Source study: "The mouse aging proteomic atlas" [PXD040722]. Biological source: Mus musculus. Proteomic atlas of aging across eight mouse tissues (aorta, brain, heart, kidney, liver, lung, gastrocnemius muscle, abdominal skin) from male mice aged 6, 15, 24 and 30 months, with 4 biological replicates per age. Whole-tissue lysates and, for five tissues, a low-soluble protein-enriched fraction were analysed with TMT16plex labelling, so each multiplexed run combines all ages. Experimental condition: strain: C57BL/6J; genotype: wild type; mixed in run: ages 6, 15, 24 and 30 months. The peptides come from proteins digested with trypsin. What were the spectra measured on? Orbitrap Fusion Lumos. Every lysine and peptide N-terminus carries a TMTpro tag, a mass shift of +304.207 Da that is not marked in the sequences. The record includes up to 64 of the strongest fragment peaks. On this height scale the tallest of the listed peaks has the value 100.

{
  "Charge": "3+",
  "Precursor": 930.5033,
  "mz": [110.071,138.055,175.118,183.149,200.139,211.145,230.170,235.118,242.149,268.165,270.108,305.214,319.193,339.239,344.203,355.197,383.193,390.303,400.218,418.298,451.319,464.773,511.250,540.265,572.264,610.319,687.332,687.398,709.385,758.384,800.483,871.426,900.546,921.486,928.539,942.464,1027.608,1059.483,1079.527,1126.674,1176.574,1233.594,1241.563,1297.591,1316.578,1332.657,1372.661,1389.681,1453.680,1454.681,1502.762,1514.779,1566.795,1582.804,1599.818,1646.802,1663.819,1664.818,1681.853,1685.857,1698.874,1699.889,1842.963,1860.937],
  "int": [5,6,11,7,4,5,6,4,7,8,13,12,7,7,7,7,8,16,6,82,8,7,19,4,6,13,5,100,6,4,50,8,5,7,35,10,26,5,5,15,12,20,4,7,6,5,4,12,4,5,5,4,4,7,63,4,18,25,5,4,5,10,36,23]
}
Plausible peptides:
1) LPGDIQVVPIGVGPHANM(ox)QELER (almost certain)
Modifications: oxidation on M18
Formula: C116[13C]7H202N32[15N]2O37S
Error: +0.5 ppm
Intensity explained: 77%
Bonds covered: 10 of 22
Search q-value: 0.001
Source protein: von Willebrand factor (Vwf, Q8CIZ8)
Location: 1619-1641
Species: Mus musculus
Precursor neutral mass: 2788.488 Da
Order taken from the database: P2-D4, P9-I10, G11-V12, G13-P14, H15-E22
Peak identities:
110.071  Imm-H
175.118  y1
183.149  int PI-CO
211.145  int PI
235.118  int PH
242.149  int IQ
268.165  int PIG
270.108  int PGD
305.214  tag ion
383.193  int PGDI
390.303  a1
400.218  y3-NH3
418.298  b1
511.250  int PGDIQ
540.265  y9-CH4SO++
572.264  y9++
610.319  int PGDIQV
687.398  b4
800.483  b5
871.426  y7-CH4SO
900.546  a6
928.539  b6
942.464  y8-CH4SO
1027.608  b7
1079.527  y9-CH4SO
1126.674  b8
1176.574  y10-CH4SO
1233.594  y11-CH4SO
1297.591  y11
1332.657  y12-CH4SO
1389.681  y13-CH4SO
1453.680  y13
1454.681  y13 isotope
1502.762  y14-CH4SO
1599.818  y15-CH4SO
1646.802  y15-NH3
1663.819  y15
1664.818  y15 isotope